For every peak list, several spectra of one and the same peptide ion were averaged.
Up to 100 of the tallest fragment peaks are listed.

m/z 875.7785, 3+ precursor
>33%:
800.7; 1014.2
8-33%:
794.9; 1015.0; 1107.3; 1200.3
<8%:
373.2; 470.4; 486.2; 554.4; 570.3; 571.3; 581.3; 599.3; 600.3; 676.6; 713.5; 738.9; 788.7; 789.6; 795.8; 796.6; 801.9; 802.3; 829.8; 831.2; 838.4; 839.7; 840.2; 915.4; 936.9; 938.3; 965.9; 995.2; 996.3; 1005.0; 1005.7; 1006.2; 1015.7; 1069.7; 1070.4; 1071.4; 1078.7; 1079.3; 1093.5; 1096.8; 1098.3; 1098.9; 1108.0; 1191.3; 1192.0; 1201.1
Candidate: ILWGEPGTNSQHSFFQLIHQGTK - 0.99
Formula: C120H177N33O34; Monoisotopic mass: 2624.3136 Da; Intensity explained: 67%; Bonds covered: 6 of 22; Organism: Schizosaccharomyces pombe
Fragment matches:
a5	571.3
b5	599.3
b5+i	600.3
y18³⁺	676.6
y21³⁺	800.7
y22³⁺	838.4
y17²⁺	965.9
y18-H2O²⁺	1005.0
y18²⁺	1014.2
y19-H2O²⁺	1069.7
y19²⁺	1078.7
y20²⁺	1107.3
y21²⁺	1200.3

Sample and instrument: Species sampled: Schizosaccharomyces pombe. Peptides were fragmented with CID. Fragment tolerance: 0.5 m/z.